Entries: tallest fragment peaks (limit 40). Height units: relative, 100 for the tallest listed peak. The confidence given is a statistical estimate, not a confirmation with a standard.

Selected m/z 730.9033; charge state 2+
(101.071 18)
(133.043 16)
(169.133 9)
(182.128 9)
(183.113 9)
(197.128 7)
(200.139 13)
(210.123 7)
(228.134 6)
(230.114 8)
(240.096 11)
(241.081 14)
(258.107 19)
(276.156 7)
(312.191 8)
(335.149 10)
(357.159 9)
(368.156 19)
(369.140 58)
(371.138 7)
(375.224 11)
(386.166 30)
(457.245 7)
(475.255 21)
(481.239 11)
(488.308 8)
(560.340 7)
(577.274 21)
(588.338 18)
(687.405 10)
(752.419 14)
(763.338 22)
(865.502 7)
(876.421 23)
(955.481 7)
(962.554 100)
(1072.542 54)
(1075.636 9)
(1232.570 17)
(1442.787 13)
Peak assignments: 276.156 (y2), 375.224 (y3), 488.308 (y4), 752.419 (y6), 865.502 (y7), 962.554 (y8), 1075.636 (y9), 258.107 (b2), 386.166 (b3), 240.096 (b2-18), 241.081 (b2-17), 368.156 (b3-18), 369.140 (b3-17), 481.239 (b4-18), 955.481 (b8-18), 101.071 (a1), 230.114 (a2), 312.191 (int(PLT)), 475.255 (int(PLTY)), 588.338 (int(PLTYI)), 687.405 (int(PLTYIV))
Possible identities: {"QEQIPLTYIVEK": 0.99}
Elemental formula: C67H109N15O21 | Monoisotopic mass: 1459.7922 Da | Precursor error: -0.1 ppm | Share of listed intensity explained: 60% | Bonds covered: 8 of 11 | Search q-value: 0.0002

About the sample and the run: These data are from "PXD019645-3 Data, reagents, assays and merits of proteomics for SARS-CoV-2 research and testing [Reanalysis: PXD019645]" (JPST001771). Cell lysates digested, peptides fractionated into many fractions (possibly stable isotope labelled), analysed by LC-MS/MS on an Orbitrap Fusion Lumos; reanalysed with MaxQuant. Conditions of this sample: material: cells. Cleavage enzyme: trypsin. Instrument for these spectra: Orbitrap Fusion Lumos.